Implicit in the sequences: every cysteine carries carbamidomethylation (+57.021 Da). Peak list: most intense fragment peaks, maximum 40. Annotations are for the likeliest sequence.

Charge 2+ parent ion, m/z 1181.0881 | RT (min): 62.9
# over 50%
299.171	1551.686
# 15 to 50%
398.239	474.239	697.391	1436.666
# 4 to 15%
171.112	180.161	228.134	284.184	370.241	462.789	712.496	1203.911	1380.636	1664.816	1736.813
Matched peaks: 171.112 b2; 228.134 int. QV; 299.171 b3; 370.241 a4; 398.239 b4; 474.239 y4; 697.391 b7; 1436.666 y14; 1551.686 y15; 1664.816 y16
Leading candidate: GIQVVEAIN[Deamidated]GATTEEGAFVQGNR
Confidence: weak, 40%
Close rivals: none found
Precursor neutral mass: 2360.162 Da

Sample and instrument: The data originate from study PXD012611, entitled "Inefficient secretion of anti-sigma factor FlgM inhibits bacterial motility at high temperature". organism=Escherichia coli. Experimental condition: run type: fraction series; material: cells; pool: peptides of all growth temperatures (37°C and 42°C); extract: high pH reversed-phase peptide fraction. Peptides were generated by digestion with trypsin. These spectra were measured on Q Exactive.